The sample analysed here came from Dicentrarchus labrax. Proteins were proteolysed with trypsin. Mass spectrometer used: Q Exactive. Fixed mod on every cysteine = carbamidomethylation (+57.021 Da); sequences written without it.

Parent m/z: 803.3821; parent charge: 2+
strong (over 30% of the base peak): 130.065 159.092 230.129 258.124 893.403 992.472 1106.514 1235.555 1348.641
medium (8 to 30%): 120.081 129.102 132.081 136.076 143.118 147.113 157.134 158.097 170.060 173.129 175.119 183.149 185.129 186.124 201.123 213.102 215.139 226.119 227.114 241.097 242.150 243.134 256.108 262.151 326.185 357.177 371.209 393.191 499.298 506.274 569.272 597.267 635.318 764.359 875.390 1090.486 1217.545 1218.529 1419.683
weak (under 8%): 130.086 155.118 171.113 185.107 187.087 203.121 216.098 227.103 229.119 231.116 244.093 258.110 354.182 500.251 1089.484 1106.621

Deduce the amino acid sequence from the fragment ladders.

From precursor m/z 803.3821 and charge 2+, the neutral mass comes to 1604.750 Da.

Beginning at water plus a proton (19.018), read the y ions from the C-terminus:
y1 175.119: +156.101 = R
y2 262.151: +87.032 = S
y3 393.191: +131.040 = M
y4 506.274: +113.083 = L/I
y5 635.318: +129.044 = E
y6 764.359: +129.041 = E
y7 893.403: +129.044 = E
y8 992.472: +99.069 = V
y9 1106.514: +114.042 = N
y10 1235.555: +129.041 = E
y11 1348.641: +113.086 = L/I
y12 1419.683: +71.042 = A
Whole peptide (MH+) minus the last y ion: 186.07 = W

b series | from N-terminus | start H+ (1.007):
b2 258.124: +257.117 = possibly A + W, or E + Q (order not shown)
b3 371.209: +113.085 = L/I
b4 500.251: +129.042 = E

Answer: the peptide is WALENVEEELMSR, with calculated mass 1604.750 Da. These steps cannot tell L from I.

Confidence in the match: very strong, 99%
Peak assignments: y1 (175.119); y2 (262.151); y3 (393.191); y4 (506.274); y5 (635.318); y6 (764.359); y7 (893.403); y8 (992.472); y9 (1106.514); y10 (1235.555); y11 (1348.641); y12 (1419.683); b2 (258.124); b3 (371.209); b4 (500.251); y7-18 (875.390); y9-17 (1089.484); y10-18 (1217.545); y10-17 (1218.529); b5-17 (597.267); a2 (230.129); internal-AL-28 (157.134); internal-AL (185.129); internal-VE-28 (201.123); internal-LE-28 (215.139); internal-EN-28 (216.098); internal-VE (229.119); internal-LE (243.134); internal-EN (244.093); internal-LEN (357.177); immonium W (159.092); y9-17 isotope (1090.486)